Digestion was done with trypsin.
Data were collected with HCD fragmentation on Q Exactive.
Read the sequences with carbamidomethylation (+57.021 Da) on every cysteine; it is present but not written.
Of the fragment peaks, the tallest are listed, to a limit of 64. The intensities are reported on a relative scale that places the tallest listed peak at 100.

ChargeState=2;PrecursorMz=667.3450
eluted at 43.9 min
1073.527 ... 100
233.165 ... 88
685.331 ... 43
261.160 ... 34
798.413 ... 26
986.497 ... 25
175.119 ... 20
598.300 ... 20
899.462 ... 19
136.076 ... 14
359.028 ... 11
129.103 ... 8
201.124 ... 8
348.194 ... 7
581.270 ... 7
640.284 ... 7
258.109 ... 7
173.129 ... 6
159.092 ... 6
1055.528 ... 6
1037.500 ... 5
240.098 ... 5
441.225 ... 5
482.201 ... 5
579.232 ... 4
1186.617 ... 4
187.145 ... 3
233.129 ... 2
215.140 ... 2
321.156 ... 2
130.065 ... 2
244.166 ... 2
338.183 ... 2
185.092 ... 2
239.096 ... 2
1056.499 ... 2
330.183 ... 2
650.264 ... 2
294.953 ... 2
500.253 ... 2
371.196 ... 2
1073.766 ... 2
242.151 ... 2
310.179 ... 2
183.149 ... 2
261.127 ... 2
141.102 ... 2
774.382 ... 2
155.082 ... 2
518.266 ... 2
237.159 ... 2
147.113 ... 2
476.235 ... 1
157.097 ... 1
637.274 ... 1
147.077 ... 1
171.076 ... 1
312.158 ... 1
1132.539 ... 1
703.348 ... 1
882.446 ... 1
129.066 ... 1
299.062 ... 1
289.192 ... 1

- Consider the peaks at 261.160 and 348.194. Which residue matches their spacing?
  The gap is 87.034, which matches serine (S), residue mass 87.032.

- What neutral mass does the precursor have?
  The calculation (m/z − 1.00728) × 2 returns 1332.675 Da.

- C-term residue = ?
  R, that is, arginine.

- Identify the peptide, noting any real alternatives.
  * FLSSTISPYYR, 0.99

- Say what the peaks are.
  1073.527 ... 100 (y9+)
233.165 ... 88 (a2+)
685.331 ... 43 (y5+)
261.160 ... 34 (b2+)
798.413 ... 26 (y6+)
986.497 ... 25 (y8+)
175.119 ... 20 (y1+)
598.300 ... 20 (y4+)
899.462 ... 19 (y7+)
136.076 ... 14 (Y immonium)
359.028 ... 11 (unassigned)
129.103 ... 8 (unassigned)
201.124 ... 8 (internal LS)
348.194 ... 7 (b3+)
581.270 ... 7 (y4-NH3+)
640.284 ... 7 (unassigned)
258.109 ... 7 (unassigned)
173.129 ... 6 (internal LS-CO)
159.092 ... 6 (unassigned)
1055.528 ... 6 (unassigned)
1037.500 ... 5 (unassigned)
240.098 ... 5 (unassigned)
441.225 ... 5 (y7-H2O++)
482.201 ... 5 (unassigned)
579.232 ... 4 (unassigned)
1186.617 ... 4 (y10+)
187.145 ... 3 (internal TI-CO)
233.129 ... 2 (unassigned)
215.140 ... 2 (internal TI)
321.156 ... 2 (y2-NH3+)
130.065 ... 2 (unassigned)
244.166 ... 2 (unassigned)
338.183 ... 2 (y2+)
185.092 ... 2 (internal SP)
239.096 ... 2 (unassigned)
1056.499 ... 2 (y9-NH3+)
330.183 ... 2 (b3-H2O+)
650.264 ... 2 (unassigned)
294.953 ... 2 (unassigned)
500.253 ... 2 (unassigned)
371.196 ... 2 (unassigned)
1073.766 ... 2 (unassigned)
242.151 ... 2 (unassigned)
310.179 ... 2 (unassigned)
183.149 ... 2 (unassigned)
261.127 ... 2 (unassigned)
141.102 ... 2 (unassigned)
774.382 ... 2 (unassigned)
155.082 ... 2 (unassigned)
518.266 ... 2 (b5-H2O+)
237.159 ... 2 (unassigned)
147.113 ... 2 (unassigned)
476.235 ... 1 (unassigned)
157.097 ... 1 (internal SP-CO)
637.274 ... 1 (unassigned)
147.077 ... 1 (unassigned)
171.076 ... 1 (unassigned)
312.158 ... 1 (unassigned)
1132.539 ... 1 (unassigned)
703.348 ... 1 (unassigned)
882.446 ... 1 (unassigned)
129.066 ... 1 (unassigned)
299.062 ... 1 (unassigned)
289.192 ... 1 (unassigned)

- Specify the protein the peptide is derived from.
  Alpha-crystallin A chain (CRYAA, P02489), residues 39 to 49.

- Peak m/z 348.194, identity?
  That peak, m/z 348.194, is b3+: the first 3 residues (FLS), charge 1+.